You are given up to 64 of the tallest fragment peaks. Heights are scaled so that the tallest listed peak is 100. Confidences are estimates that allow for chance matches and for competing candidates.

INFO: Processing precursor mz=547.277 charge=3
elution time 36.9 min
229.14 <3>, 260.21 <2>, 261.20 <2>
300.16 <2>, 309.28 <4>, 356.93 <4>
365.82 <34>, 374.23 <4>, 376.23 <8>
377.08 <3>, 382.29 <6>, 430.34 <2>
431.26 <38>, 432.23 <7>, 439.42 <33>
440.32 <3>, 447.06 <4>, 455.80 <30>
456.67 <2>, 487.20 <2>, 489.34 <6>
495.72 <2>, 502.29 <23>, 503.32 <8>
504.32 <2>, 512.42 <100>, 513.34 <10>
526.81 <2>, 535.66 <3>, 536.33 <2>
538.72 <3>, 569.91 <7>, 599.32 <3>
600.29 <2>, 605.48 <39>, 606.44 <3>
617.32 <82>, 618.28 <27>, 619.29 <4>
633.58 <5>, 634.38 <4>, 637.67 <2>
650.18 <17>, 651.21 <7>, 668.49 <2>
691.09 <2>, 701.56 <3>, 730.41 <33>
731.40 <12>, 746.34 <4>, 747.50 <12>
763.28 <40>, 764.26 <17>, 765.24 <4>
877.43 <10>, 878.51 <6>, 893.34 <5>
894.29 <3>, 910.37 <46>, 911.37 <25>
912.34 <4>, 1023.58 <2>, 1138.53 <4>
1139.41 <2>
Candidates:
1. WNADYLFLDAGNLK 99%
Chemical formula: C77H110N18O22
Monoisotopic mass: 1638.8042 Da
Cleavages seen: 10 of 13
Neutral mass: 1638.809 Da
Order taken from the database: W1-D4
Peak annotations:
ion	m/z
y2+	260.21
y6++	309.28
y7++	365.82
y3+	374.23
y4+	431.26
y4+ 13C	432.23
y8++	439.42
b7++	455.80
b4+	487.20
y5+	502.29
y5+ 13C	503.32
b8++	512.42
b9++	569.91
y6-H2O+	599.32
b10++	605.48
y6+	617.32
y6+ 13C	618.28
b5+	650.18
b5+ 13C	651.21
y7+	730.41
y7+ 13C	731.40
b6-NH3+	746.34
b13++	747.50
b6+	763.28
b6+ 13C	764.26
y8+	877.43
y8+ 13C	878.51
b7-NH3+	893.34
b7-NH3+ 13C	894.29
b7+	910.37
b7+ 13C	911.37
b8+	1023.58
b9+	1138.53
b9+ 13C	1139.41

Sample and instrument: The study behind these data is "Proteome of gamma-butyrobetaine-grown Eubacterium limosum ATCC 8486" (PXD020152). The material is from Eubacterium limosum. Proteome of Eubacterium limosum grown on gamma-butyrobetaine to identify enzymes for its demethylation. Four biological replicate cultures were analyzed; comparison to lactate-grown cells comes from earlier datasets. Sample details: strain: ATCC 8486; genome: CP019962.1; material: cells; treatment: gamma-butyrobetaine as growth substrate; dose: 50 mM; medium: defined anaerobic low salt medium. The protein sample was treated with trypsin for digestion. Instrument = Orbitrap Fusion. Expect fragment mass errors of up to 0.5 m/z.